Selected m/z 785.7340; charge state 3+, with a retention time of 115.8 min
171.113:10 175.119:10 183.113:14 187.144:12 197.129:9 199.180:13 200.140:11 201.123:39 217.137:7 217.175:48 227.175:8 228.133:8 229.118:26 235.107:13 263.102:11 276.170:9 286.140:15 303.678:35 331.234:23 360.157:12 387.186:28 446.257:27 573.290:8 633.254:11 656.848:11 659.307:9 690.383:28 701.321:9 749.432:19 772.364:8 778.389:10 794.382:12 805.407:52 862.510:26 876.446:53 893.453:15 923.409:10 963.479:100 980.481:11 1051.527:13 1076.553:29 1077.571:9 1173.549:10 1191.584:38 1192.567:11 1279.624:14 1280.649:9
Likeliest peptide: FKQAGFDVTGLDLSADMLDLAK, 0.99
Modified residues: none
Chemical formula: C105H167N25O34S
Calculated mass: 2354.1828 Da
Precursor error: -1.1 ppm
Intensity explained: 63%
Bond coverage: 12 of 21
Protein's organism: Streptococcus mutans
Precursor neutral mass: 2354.180 Da
Stretches of unproven order: F1-K2, Q3-D7, T9-G10, M17-L18, L20-K22
Fragment matches:
963.479	y9
876.446	y8
805.407	y7
201.123	y2-17
1191.584	y11
1076.553	y10
387.186	internal-TGLD
690.383	y6
446.257	y4
229.118	internal-LD
331.234	y3
893.453	b8
286.140	internal-GLD
1279.624	b12
235.107	internal-FD-28
1051.527	b10
794.382	b7
360.157	internal-DML
263.102	internal-FD
200.140	y2-18
171.113	internal-GL
276.170	b2

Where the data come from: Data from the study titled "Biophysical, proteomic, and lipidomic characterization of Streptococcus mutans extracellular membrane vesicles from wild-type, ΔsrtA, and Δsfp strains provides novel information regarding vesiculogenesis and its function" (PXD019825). Sample from Streptococcus mutans serotype C. The sample: material: cytoplasmic membrane; medium: Terleckyj defined medium; genotype: wild type. Protease for the digest: trypsin. The mass spectrometer was Q Exactive HF.